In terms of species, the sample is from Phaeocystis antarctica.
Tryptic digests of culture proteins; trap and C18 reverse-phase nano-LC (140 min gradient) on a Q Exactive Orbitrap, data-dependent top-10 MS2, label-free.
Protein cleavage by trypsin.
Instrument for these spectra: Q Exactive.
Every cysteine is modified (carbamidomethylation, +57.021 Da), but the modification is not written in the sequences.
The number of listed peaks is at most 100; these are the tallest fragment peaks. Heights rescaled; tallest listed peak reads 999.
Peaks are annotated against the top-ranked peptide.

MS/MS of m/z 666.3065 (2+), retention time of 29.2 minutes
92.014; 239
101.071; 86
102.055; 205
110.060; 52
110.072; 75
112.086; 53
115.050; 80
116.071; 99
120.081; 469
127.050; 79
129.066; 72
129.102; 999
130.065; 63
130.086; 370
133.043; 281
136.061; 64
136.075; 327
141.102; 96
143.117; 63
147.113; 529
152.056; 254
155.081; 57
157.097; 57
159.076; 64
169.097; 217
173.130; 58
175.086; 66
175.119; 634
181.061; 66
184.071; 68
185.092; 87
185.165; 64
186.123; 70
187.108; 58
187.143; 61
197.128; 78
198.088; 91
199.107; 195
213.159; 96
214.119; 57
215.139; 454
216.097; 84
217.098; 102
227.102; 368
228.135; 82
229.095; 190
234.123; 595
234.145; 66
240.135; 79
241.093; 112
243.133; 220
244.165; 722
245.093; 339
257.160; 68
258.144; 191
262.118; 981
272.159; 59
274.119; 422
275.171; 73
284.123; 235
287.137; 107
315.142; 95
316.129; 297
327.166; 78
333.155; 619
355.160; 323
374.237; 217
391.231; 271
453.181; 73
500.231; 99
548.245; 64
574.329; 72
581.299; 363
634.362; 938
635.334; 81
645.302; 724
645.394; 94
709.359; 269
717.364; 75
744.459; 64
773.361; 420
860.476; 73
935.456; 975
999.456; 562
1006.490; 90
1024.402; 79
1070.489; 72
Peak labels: immonium E at 102.055 | immonium R-NH3 at 112.086 | immonium F at 120.081 | y1 at 175.119 | a2 at 234.123 | b2-NH3 at 245.093 | b2 at 262.118 | int PEG at 284.123 | y2-NH3 at 287.137 | b3-H2O at 315.142 | b3-NH3 at 316.129 | b3 at 333.155 | int APEG at 355.160 | y9++ at 500.231 | y4 at 548.245 | y5-CH4SO at 581.299 | y5 at 645.302 | y7-CH4SO at 709.359 | y7 at 773.361 | y9-CH4SO at 935.456 | y9 at 999.456 | y10-CH4SO at 1006.490 | y10 at 1070.489
Plausible peptides:
* NFAPEGAPPM[+15.9949]ER, probability 0.99
Mods: oxidation on M10; Formula: C57H86N16O19S; Monoisotopic mass: 1330.5976 Da; Matched intensity: 44%; Backbone bonds with an ion: 6 of 11; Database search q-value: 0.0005; Residues whose order the peaks leave open: N1-F2, P4-E5, G6-A7, P9-E11